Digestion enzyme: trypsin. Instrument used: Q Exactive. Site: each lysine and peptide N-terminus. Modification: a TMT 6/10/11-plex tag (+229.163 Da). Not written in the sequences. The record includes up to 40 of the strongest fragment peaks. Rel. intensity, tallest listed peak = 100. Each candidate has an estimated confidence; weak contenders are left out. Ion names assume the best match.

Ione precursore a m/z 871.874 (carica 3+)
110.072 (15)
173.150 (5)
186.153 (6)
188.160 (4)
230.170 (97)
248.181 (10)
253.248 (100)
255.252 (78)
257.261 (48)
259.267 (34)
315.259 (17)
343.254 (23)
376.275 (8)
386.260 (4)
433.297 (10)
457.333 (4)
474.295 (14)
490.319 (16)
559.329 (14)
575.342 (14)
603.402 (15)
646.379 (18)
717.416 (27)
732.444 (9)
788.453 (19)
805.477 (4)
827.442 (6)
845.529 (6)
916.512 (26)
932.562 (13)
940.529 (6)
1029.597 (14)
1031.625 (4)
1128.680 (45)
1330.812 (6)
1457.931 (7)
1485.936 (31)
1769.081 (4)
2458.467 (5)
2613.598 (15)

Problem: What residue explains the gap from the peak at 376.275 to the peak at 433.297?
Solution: The gap amounts to 57.022; the matching residue is glycine (G) at residue mass 57.021.

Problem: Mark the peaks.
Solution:
376.28 y1
433.30 y2
490.32 y3
603.40 y4
732.44 y5
845.53 y6
932.56 y7
1031.63 y8
343.25 b1
474.30 b2
575.34 b3
646.38 b4
717.42 b5
788.45 b6
916.51 b7
1029.60 b8
1769.08 b13
315.26 a1
2613.60 parent
457.33 internal VK
230.17 cleaved tag

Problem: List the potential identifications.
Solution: IMTAAAQLVKPVSLELGGK
Confidence: 99%
Next best: none close